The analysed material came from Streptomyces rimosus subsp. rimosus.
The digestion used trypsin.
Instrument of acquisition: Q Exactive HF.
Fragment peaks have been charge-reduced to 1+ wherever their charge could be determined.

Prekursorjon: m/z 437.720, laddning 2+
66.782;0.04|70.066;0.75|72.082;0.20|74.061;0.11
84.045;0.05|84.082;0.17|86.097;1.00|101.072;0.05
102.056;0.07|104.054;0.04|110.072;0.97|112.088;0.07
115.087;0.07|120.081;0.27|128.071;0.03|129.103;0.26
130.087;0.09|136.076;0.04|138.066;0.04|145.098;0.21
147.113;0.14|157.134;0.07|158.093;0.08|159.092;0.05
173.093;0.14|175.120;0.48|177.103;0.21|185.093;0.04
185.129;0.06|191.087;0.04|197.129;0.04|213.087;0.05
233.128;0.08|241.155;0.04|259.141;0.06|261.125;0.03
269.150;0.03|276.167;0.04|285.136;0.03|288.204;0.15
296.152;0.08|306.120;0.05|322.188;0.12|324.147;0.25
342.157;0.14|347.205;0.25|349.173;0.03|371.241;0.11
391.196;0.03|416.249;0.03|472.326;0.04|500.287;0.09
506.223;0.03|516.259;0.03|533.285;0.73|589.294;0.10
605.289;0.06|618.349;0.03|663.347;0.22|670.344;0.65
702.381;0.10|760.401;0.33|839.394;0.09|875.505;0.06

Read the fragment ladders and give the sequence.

Precursor neutral mass is 873.425 Da (m/z 437.720, charge state 2+).

Start at 19.018 (water plus a proton) and follow the y series from the C-terminus:
y1 175.120: +156.102 = R
y2 276.167: +101.047 = T
y3 347.205: +71.038 = A
y4 533.285: +186.080 = W
y5 670.344: +137.059 = H
Step from the last y ion to MH+: 204.09 = perhaps F + G (order unknown)

Result: <gap 204.09>HWATR, incomplete where a mass is shown.

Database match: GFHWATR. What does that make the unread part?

204.09: GF, 204.090 by calculation
Whole peptide: calculated 873.425 Da, measured 873.425.

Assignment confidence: secure, 99%
Assigned peaks: 74.061 immonium T | 110.072 immonium H | 112.088 immonium R-NH3 | 120.081 immonium F | 145.098 int AT-CO | 158.093 y1-NH3 | 159.092 immonium W | 173.093 int AT | 175.120 y1 | 177.103 a2 | 259.141 y2-NH3 | 276.167 y2 | 285.136 int FH | 324.147 b3-H2O | 342.157 b3 | 347.205 y3 | 516.259 y4-NH3 | 533.285 y4 | 670.344 y5